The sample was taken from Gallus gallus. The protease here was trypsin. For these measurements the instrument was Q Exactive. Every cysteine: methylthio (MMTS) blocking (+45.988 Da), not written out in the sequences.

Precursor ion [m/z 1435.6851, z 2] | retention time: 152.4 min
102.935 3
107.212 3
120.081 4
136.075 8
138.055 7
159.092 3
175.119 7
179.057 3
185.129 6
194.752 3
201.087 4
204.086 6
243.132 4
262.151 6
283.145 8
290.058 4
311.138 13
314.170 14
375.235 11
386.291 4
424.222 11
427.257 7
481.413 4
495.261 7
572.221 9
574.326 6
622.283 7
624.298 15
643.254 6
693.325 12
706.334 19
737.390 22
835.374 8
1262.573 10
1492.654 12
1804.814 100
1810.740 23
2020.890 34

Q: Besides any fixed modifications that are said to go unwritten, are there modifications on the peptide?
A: No.

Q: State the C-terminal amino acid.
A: It is arginine (R).

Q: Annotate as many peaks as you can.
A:
1804.814	y(16)
2020.890	y(18)
737.390	b(6)
706.334	y(6)
624.298	b(5)
314.170	internal LAE
311.138	b(2)
1492.654	y(13)
375.235	y(3)
424.222	b(3)
1262.573	y(11)
283.145	a(2)
835.374	y(7)
136.075	imm. Y
175.119	y(1)
427.257	internal LAEL
495.261	b(4)
185.129	internal LA
262.151	y(2)
201.087	internal AE
120.081	imm. F
243.132	internal EL

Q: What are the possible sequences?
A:
  YFLAELLSEPSQTENEALESEDLSR	99%